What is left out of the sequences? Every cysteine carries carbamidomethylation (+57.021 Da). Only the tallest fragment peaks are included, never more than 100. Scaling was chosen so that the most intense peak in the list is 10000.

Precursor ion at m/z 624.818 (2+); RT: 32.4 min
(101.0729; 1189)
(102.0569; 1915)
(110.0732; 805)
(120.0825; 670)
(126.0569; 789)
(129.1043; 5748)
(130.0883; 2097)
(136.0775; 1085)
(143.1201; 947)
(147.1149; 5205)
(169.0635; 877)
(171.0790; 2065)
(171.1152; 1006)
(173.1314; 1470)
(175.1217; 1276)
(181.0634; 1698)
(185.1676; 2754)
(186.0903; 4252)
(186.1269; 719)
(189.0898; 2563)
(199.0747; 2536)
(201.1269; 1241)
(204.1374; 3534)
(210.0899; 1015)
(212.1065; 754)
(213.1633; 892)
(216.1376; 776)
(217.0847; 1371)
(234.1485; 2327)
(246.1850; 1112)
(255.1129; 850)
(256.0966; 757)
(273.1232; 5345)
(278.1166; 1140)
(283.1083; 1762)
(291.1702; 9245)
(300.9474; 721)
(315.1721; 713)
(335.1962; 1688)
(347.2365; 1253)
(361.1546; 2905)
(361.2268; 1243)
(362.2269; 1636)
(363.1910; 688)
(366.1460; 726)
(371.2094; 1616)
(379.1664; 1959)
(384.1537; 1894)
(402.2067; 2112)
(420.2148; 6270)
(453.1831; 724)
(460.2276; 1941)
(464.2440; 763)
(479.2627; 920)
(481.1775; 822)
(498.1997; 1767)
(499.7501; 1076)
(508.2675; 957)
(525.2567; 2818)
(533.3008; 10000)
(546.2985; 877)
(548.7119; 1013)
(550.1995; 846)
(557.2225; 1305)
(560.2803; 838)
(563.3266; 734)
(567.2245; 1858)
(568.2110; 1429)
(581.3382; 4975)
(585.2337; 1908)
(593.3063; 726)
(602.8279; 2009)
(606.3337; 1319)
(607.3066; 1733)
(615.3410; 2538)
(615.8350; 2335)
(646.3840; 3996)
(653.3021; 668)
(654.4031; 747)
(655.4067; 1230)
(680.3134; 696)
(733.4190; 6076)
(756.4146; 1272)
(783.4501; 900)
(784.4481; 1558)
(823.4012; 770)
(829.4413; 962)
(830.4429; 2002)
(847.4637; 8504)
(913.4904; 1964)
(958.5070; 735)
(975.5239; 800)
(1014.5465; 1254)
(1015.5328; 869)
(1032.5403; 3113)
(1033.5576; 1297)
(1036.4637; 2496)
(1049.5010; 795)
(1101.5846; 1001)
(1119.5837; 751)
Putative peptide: ESGQNSILESGK
Probability correct: 99%
Formula: C50H85N15O22
Calculated mass: 1247.5994 Da
Matched intensity: 53%
Bonds covered: 11 of 11
Taxon: Brochothrix thermosphacta
Measured neutral mass: 1247.621 Da
Residues whose order the peaks leave open: none
Annotated peaks: 533.30 (y5), 291.17 (y3), 847.46 (y8), 420.21 (y4), 733.42 (y7), 129.10 (y1-H2O), 273.12 (internal-SGQ), 147.11 (y1), 186.09 (internal-GQ), 646.38 (y6), 204.14 (y2), 1032.54 (y10), 189.09 (a2), 199.07 (b2-H2O), 402.21 (y4-H2O), 130.09 (y1-NH3), 830.44 (y8-NH3), 102.06 (a1), 585.23 (b6-H2O), 384.15 (b4-H2O), 498.20 (b5-H2O), 173.13 (internal-SI-CO), 217.08 (b2), 201.13 (internal-SI), 101.07 (immonium Q), 508.27 (y10-NH3^2+), 479.26 (y9-H2O^2+), 255.11 (internal-SGQ-H2O), 975.52 (y9), 256.10 (b3-H2O), 1119.58 (y11), 186.13 (y2-H2O), 315.17 (internal-NSI)

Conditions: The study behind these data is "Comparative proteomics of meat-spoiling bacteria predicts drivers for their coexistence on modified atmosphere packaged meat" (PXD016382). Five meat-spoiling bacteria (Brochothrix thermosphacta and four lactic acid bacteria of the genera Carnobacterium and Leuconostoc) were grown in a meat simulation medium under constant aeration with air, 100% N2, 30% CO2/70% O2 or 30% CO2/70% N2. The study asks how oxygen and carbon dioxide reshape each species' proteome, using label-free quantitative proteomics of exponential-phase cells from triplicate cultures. Recorded for this sample: material: bacterial cells; medium: meat simulation medium; time: exponential growth phase. Peptides were produced with trypsin as the protease. Fragmentation by HCD; spectra measured on Q Exactive HF-X.